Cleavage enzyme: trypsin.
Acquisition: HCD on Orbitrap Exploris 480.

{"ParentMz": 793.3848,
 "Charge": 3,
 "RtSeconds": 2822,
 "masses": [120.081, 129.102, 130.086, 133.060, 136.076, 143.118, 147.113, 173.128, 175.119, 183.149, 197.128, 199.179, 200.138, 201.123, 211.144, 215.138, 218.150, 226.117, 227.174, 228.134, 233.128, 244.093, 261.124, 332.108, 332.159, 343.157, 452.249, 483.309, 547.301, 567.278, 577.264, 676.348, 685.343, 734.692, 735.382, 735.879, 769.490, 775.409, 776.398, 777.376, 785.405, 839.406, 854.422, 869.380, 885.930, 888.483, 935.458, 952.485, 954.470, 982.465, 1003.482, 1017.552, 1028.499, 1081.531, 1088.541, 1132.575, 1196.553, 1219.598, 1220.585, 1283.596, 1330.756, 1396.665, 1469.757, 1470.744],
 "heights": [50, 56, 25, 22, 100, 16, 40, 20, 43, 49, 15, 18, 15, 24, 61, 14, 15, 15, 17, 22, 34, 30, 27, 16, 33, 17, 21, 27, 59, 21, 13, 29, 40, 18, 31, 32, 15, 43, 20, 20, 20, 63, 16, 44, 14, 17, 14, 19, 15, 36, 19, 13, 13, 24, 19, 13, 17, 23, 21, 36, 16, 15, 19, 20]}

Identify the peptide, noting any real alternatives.
IPYAYGM(ox)GLISDEIYEPM(ox)KR
How sure: 99%
Next best: nothing close

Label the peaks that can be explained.
175.119 → y1
547.301 → y4
676.348 → y5
839.406 → y6
952.485 → y7
1081.531 → y8
1196.553 → y9
1283.596 → y10
1396.665 → y11
885.930 → y15++
211.144 → b2
869.380 → b8
982.465 → b9
775.409 → y6-CH4SO
935.458 → y7-NH3
1219.598 → y10-CH4SO
183.149 → a2
954.470 → a9
332.108 → internal SDE
332.159 → internal PYA
136.076 → Y immonium